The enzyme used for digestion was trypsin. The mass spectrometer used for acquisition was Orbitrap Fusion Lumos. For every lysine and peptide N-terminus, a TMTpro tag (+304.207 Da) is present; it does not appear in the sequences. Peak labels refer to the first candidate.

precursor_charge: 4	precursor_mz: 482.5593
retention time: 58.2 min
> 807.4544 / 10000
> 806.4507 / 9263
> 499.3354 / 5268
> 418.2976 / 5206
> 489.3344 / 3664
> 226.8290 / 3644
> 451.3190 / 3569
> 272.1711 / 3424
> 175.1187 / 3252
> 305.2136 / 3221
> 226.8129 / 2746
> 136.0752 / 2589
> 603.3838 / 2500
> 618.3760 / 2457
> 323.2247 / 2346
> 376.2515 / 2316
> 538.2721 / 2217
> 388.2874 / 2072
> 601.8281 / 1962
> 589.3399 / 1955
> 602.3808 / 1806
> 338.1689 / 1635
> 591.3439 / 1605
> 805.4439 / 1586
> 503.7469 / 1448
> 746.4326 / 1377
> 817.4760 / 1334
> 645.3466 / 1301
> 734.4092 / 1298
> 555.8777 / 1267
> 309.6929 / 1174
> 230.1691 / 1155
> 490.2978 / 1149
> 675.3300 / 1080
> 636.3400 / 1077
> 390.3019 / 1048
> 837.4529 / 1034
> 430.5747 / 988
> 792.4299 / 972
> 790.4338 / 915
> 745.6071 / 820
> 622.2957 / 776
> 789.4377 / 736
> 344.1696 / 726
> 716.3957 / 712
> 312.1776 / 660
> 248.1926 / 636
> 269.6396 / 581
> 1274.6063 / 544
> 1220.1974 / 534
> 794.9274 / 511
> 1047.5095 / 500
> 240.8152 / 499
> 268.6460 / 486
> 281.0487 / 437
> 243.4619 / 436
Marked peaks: y1 +K = 451.3190, y3++ +NK = 499.3354, y4++ +I = 555.8777, b1 +A = 376.2515, b2 +I = 489.3344, b3 +E = 618.3760, b4 +Q = 746.4326, b5 +A = 817.4760, whole tag = 305.2136
Best match: AIEQAINKK
Certainty: 99%
Modified residues: only the fixed ones
Theoretical neutral mass: 1926.2084 Da
Share of listed intensity explained: 23%
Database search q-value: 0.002
Precursor neutral mass: 1926.208 Da
Residues whose order the peaks leave open: N7-K8